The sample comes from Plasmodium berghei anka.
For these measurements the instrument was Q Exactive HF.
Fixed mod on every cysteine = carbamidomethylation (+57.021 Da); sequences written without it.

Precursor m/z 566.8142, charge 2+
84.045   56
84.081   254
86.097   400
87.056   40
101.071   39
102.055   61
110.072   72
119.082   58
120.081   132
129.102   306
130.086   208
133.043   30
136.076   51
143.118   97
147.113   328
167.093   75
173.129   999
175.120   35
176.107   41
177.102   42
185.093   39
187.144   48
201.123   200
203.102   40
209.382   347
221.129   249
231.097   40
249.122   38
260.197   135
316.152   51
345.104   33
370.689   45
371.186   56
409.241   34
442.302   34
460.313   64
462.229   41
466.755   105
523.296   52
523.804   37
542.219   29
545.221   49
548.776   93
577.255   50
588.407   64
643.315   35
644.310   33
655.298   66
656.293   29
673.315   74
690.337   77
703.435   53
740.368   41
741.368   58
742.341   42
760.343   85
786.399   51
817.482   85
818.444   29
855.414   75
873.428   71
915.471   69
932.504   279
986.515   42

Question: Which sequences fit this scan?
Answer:
1) SNDIN(deam)KISIK: fairly confident
2) SN(deam)DINKISIK: doubtful
Positional isomers that this scan does not fully resolve.

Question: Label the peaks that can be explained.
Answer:
  84.081 K-NH3 immonium
  86.097 L/I immonium
  87.056 N immonium
  129.102 y1-H2O
  130.086 y1-NH3
  147.113 y1
  260.197 y2
  442.302 y4-H2O
  460.313 y4
  523.296 y9^2+
  523.804 y9^2+ M+1
  545.221 b5
  588.407 y5
  655.298 b6-H2O
  656.293 b6-NH3
  673.315 b6
  703.435 y6
  786.399 b7
  855.414 b8-H2O
  873.428 b8
  986.515 b9